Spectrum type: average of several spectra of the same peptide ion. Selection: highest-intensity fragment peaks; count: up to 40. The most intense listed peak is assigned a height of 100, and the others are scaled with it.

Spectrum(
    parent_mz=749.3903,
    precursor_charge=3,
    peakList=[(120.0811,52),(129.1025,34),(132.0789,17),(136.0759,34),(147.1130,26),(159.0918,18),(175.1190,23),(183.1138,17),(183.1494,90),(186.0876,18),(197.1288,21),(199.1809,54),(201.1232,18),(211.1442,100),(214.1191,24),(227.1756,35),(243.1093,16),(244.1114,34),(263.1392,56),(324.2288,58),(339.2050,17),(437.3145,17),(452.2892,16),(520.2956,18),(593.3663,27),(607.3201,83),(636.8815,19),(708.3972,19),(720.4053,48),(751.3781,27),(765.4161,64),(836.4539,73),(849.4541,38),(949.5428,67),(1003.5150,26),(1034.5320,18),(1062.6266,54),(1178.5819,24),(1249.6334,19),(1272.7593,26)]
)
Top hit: GWGQSVIIGVAGSGQEISTRPF, probability 0.90
Chemical formula: C100H156N28O31
Calculated mass: 2245.1491 Da
Bonds covered: 9 of 21
Order not fixed by the main ion series: G1-W2, G3-V10, G12-S13, G14-Q15, T19-R20, P21-F22
Fragment annotation: y5 (607.3201), y2 (263.1392), immonium F (120.0811), y6 (720.4053), y7 (849.4541), b2 (244.1114), y15-NH3^2 (751.3781), y11 (1178.5819), y12 (1249.6334), y9 (1034.5320), y4 (520.2956), immonium W (159.0918)

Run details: The sample under study is from Escherichia coli. Fragmentation type: HCD.